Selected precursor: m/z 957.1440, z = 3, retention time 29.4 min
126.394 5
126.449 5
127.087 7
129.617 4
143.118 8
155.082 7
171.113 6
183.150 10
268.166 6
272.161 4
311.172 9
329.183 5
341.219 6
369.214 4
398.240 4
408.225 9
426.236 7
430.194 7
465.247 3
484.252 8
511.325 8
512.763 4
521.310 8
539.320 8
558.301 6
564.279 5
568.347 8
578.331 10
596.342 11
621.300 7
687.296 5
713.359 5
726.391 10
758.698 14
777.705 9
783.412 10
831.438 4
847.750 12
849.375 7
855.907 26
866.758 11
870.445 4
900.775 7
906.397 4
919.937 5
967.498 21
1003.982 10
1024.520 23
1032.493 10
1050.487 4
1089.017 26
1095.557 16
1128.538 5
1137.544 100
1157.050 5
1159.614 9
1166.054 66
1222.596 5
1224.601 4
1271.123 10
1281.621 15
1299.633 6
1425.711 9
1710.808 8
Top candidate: unidentified
Measured neutral mass: 2868.410 Da

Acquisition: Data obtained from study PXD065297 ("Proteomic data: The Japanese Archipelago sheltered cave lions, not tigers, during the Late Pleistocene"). Experimental condition: organism: Panthera tigris; material: bone; setting: modern museum specimen; extract: ammonium bicarbonate extraction, trypsin digestion. Cleavage enzyme: trypsin. Mass spectrometer: Orbitrap Exploris 480. Fragmentation method: HCD.